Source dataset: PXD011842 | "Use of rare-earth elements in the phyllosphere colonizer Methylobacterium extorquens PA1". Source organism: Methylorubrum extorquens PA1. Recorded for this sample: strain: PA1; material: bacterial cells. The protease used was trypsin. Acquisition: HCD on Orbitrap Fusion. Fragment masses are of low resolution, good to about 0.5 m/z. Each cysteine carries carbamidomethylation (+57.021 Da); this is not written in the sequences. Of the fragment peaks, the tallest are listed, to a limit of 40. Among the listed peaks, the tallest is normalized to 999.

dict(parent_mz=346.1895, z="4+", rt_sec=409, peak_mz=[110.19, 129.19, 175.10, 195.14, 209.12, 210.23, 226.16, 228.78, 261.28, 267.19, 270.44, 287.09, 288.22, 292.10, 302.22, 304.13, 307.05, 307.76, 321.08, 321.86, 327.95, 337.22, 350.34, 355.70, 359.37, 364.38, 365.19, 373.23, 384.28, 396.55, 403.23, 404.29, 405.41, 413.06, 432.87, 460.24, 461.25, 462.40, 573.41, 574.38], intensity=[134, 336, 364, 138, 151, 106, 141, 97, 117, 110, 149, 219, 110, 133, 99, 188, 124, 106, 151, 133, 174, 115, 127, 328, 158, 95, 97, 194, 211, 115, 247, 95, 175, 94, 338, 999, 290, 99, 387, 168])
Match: NKKM(+15.99)PGHLGVER 99%
Calculated mass: 1380.7296 Da
Mass error: -0.5 ppm
Protein match: Large ribosomal subunit protein uL3 (rplC, A9W4Q1)
Measured neutral mass: 1380.729 Da
Order not fixed by the main ion series: N1-M4
Interpreted peaks:
- y4, 460.24
- y5, 573.41
- y1, 175.10
- y8^2, 432.87
- y6^2, 355.70
- y4 iso1, 461.25
- y3, 403.23
- y2-NH3 or y5^2, 287.09
- y7^2, 384.28
- y2, 304.13
- b7^2, 405.41
- y5 iso1, 574.38
- b2-NH3, 226.16
- Imm-H, 110.19
- y3 iso1, 404.29